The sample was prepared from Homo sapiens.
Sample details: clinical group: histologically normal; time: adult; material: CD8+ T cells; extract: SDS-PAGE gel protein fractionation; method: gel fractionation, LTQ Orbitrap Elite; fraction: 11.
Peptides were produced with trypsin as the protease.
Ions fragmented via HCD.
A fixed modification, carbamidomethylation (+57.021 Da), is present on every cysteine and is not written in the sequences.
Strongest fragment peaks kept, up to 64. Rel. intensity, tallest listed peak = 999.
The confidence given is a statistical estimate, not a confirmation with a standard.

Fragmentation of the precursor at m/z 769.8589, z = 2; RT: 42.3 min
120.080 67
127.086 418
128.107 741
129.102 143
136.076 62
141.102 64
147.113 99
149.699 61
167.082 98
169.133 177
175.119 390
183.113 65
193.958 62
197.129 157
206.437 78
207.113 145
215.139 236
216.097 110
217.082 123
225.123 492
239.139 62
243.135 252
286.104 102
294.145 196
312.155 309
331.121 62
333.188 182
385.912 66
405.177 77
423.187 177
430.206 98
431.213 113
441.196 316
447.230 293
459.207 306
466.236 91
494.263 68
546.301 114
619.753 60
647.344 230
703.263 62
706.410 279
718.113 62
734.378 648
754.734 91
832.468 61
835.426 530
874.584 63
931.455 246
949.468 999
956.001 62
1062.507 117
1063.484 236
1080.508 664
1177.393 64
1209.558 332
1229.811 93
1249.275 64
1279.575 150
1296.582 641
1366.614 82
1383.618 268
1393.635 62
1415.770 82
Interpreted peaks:
- 175.119: y1 +R
- 333.188: y3 +SA
- 447.230: y4 +N
- 546.301: y5 +V
- 647.344: y6 +T
- 734.378: y7 +S
- 835.426: y8 +T
- 949.468: y9 +N
- 1080.508: y10 +M
- 1209.558: y11 +E
- 1296.582: y12 +S
- 1383.618: y13 +S
- 243.135: b2 +(ac)-LS
- 459.207: b4 +SE
- 430.206: y4-NH3
- 931.455: y9-H2O
- 466.236: y9-H2O 2+
- 1062.507: y10-H2O
- 1063.484: y10-NH3
- 225.123: b2-H2O
- 312.155: b3-H2O
- 441.196: b4-H2O
- 128.107: a1
- 215.139: a2
- 431.213: a4
- 216.097: int NT
- 217.082: int SE
Peptide: (ac)-LSSEMNTSTVNSAR
Conf.: firm
Formula: C60H103N19O26S
Precursor error: -0.6 ppm
Intensity explained: 70%
Protein: Lamin-B1 (LMNB1, P20700)
Protein positions: 277-290
Order taken from the database: S12-A13